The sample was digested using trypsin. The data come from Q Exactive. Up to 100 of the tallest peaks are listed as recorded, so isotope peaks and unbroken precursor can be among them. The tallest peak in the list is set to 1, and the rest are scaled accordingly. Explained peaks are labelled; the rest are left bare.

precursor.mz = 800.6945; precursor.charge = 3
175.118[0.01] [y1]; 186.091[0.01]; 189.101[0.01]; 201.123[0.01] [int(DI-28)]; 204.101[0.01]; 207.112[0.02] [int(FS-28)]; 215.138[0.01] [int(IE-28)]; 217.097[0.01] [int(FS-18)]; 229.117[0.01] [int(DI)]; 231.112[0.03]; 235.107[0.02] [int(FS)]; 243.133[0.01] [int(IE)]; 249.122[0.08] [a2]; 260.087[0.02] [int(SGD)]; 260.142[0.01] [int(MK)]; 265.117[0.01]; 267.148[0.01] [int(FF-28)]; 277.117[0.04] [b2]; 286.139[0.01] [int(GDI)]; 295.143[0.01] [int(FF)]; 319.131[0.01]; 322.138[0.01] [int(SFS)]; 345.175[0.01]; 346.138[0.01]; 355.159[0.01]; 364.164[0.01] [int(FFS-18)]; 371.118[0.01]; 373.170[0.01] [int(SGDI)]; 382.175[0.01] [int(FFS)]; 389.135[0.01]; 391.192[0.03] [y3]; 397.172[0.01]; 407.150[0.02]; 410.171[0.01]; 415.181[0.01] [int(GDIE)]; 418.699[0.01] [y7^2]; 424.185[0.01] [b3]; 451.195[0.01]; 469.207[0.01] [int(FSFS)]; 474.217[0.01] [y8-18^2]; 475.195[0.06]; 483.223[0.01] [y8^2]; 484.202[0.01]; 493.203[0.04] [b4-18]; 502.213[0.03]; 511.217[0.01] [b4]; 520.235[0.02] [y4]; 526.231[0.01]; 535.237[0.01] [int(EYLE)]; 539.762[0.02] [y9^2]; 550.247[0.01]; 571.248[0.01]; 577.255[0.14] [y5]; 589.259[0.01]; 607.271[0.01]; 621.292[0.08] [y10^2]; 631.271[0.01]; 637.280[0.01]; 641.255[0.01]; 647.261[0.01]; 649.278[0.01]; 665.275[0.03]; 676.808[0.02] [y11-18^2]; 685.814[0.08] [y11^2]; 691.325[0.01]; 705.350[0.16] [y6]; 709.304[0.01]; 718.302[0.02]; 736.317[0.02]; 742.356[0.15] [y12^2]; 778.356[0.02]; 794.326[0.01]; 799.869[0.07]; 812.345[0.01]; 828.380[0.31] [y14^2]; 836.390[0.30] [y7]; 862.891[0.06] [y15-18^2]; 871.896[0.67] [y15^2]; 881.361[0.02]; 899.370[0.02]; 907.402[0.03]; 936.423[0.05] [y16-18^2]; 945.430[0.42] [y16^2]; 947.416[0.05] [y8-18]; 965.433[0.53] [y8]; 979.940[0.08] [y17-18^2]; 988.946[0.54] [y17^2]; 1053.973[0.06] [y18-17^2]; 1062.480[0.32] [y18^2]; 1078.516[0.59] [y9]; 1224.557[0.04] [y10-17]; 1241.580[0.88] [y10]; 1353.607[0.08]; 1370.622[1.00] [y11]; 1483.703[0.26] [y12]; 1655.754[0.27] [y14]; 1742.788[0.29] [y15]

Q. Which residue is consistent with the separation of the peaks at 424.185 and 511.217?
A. The step is 87.032; serine (S) has residue mass 87.032 and matches it.

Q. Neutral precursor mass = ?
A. 2399.062 Da, obtained as 3 × (m/z − 1.00728).

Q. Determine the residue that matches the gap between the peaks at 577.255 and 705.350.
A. Measured gap 128.095 versus residue mass 128.095: a match to lysine (K).

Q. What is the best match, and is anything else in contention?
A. EFFSFSGDIEYLEMKGESER
Conf.: 99%

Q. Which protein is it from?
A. RRM domain-containing protein (KY290_030264, A0ABQ7UN42), residues 22 to 41 (other genes whose proteins hold it: 1).

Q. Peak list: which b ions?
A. b2, b3 and b4.

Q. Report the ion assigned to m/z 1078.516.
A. Peak m/z 1078.516 -> y9: the last 9 residues (LEMKGESER), charge 1+.